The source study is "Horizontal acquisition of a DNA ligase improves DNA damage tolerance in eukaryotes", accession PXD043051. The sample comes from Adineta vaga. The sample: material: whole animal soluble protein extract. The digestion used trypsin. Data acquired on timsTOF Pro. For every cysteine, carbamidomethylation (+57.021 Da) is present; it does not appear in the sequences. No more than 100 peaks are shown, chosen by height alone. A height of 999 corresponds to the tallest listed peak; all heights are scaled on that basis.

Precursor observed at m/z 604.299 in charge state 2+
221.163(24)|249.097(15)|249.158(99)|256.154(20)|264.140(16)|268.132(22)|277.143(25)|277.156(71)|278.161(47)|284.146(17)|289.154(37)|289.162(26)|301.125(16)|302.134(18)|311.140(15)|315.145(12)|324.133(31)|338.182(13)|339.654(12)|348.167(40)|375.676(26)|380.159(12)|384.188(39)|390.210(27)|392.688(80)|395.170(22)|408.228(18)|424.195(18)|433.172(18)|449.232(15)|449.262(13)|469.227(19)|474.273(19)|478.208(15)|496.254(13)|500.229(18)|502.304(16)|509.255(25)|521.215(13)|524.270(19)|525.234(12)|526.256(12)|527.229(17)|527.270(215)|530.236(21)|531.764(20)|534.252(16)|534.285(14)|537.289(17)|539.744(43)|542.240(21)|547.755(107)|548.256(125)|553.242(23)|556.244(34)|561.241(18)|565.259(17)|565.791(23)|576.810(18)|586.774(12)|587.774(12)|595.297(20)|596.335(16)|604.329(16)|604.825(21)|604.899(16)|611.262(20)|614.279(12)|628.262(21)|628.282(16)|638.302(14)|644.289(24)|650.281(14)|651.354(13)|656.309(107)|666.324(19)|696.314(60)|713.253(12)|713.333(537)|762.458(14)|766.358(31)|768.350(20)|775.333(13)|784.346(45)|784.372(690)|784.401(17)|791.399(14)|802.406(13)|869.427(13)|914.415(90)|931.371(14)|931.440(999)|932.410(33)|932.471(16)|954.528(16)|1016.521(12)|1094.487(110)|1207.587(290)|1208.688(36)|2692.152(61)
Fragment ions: 931.440 y8 | 784.372 y7 | 713.333 y6 | 1207.587 p | 527.270 y4 | 548.256 y9(2+) 13C | 656.309 y5 | 547.755 y9(2+) | 249.158 a2 | 914.415 y8-NH3 | 392.688 y7(2+) | 277.156 b2 | 696.314 y6-NH3 | 348.167 y6-H2O(2+) | 766.358 y7-H2O | 324.133 GEH internal | 390.210 y3 | 289.162 y2 | 509.255 y4-H2O | 395.170 AGEH internal | 595.297 p-H2O(2+) | 311.140 YF internal | 638.302 y5-H2O
Suggested sequence: LYFAGEHTNR
Estimated confidence: 0.99
Competing matches: none close
Chemical formula: C54H78N16O16 | Explained intensity: 70% | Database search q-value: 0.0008 | Residues the ladder does not order: N9-R10